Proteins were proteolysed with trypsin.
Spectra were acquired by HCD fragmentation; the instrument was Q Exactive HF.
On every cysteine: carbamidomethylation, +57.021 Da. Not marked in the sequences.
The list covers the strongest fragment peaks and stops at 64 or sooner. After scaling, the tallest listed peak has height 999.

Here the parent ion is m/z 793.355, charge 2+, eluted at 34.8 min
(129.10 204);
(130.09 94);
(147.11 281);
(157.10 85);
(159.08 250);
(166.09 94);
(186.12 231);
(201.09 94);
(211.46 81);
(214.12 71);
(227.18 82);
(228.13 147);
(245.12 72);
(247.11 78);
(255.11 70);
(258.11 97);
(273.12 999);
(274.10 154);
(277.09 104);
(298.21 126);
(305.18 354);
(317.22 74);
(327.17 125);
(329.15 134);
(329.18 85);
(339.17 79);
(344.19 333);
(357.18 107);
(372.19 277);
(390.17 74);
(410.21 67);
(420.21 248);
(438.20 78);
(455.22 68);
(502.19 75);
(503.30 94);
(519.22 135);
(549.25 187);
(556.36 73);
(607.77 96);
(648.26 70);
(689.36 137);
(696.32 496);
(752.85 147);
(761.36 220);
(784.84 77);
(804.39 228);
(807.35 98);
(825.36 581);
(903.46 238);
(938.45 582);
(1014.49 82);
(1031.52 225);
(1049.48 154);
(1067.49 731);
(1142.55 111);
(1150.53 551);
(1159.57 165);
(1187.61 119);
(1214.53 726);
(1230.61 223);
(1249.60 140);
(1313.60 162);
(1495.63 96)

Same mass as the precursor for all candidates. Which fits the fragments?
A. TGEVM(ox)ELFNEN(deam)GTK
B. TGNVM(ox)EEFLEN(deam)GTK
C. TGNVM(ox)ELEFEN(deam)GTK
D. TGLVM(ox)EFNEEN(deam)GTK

Answer: C
The b and y ion matches total 5 for A, 14 for B, 17 for C and 5 for D.

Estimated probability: 99%
Fragment matches:
ion	m/z
y1-H2O	129.10
y1-NH3	130.09
y1	147.11
b2	159.08
internal-NV-CO	186.12
internal-NV	214.12
a3	245.12
internal-VM(ox)	247.11
b3-H2O	255.11
b3	273.12
internal-N(deam)GT	274.10
internal-M(ox)E	277.09
y3	305.18
a4	344.19
b4	372.19
internal-M(ox)EL	390.17
y4	420.21
b5-CH4SO	455.22
b5-NH3	502.19
b5	519.22
y5	549.25
y10²⁺	607.77
b6	648.26
y6	696.32
b7	761.36
precursor-NH3²⁺	784.84
y7-H2O	807.35
y7	825.36
y8	938.45
y9-H2O	1049.48
y9	1067.49
y10-CH4SO	1150.53
y10	1214.53
y11-CH4SO	1249.60
y11	1313.60